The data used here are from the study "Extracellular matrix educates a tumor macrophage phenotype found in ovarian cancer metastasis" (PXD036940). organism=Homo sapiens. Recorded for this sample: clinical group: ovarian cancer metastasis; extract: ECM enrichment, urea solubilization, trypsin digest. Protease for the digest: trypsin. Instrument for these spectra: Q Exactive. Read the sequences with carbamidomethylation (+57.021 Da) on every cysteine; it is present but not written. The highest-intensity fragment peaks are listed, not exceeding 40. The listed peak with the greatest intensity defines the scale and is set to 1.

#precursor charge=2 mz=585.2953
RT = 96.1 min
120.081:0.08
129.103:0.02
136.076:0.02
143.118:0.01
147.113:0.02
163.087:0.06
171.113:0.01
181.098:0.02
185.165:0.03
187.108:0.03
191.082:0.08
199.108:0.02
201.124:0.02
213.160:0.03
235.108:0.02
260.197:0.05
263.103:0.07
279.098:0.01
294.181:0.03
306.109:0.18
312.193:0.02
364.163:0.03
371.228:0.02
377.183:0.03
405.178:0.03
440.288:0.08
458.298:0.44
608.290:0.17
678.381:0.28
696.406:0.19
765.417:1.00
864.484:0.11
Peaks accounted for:
y1 +K 147.113
y2 +I 260.197
y4 +PT 458.298
y6 +GY 678.381
y7 +S 765.417
y8 +V 864.484
b1 +[+43.0058]-F 191.082
b2 +D 306.109
b3 +V 405.178
y1-18 129.103
y4-18 440.288
a1 163.087
a3 377.183
int(PT-28) 171.113
int(PT-18) 181.098
int(VS) 187.108
int(PT) 199.108
int(PTI-18) 294.181
int(PTI) 312.193
Imm-F 120.081
Imm-Y 136.076
Call: [+43.0058]-FDVSGYPTIK (prob. 45%) or [+43.0058]-FDVSGYPTLK (prob. 45%)
I/L variants: identical fragment masses.
Neutral mass: 1168.576 Da